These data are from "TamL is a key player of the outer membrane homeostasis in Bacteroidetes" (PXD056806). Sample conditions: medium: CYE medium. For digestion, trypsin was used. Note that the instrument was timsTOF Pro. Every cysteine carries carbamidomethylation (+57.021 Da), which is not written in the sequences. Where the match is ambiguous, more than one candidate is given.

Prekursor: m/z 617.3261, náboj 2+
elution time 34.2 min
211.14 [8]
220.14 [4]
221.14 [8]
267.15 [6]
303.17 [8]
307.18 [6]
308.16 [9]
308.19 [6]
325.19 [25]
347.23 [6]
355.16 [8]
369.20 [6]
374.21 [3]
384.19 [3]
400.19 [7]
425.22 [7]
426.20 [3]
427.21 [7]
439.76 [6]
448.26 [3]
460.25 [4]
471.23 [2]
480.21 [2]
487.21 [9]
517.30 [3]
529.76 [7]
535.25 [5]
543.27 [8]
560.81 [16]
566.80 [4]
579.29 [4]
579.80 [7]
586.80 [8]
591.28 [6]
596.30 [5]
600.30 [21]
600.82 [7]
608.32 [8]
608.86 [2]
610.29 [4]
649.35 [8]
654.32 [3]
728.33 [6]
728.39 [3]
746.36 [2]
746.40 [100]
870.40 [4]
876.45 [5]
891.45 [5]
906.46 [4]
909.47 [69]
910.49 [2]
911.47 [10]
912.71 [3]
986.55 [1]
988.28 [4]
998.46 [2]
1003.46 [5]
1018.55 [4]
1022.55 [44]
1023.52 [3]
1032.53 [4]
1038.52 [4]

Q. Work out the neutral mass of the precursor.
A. Result 1232.638 Da; calc: (m/z − 1.00728) × 2.

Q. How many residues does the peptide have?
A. 11 residues long.

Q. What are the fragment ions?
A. 211.14 internal PI | 307.18 b3-H2O | 308.16 b3-NH3 | 325.19 b3 | 347.23 y3 | 471.23 b4-NH3 | 487.21 internal PSNTS | 600.30 internal PSNTSL | 608.32 parent-H2O 2+ | 649.35 y6 | 654.32 b6-H2O | 728.39 y7-H2O | 746.40 y7 | 870.40 b8-NH3 | 891.45 y8-H2O | 909.47 y8 | 1022.55 y9

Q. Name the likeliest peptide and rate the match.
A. NPIYPSNTSLK
Estimated probability: 99%

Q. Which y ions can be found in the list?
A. y3, y6, y7, y8 and y9.

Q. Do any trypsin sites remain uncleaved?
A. Zero missed sites.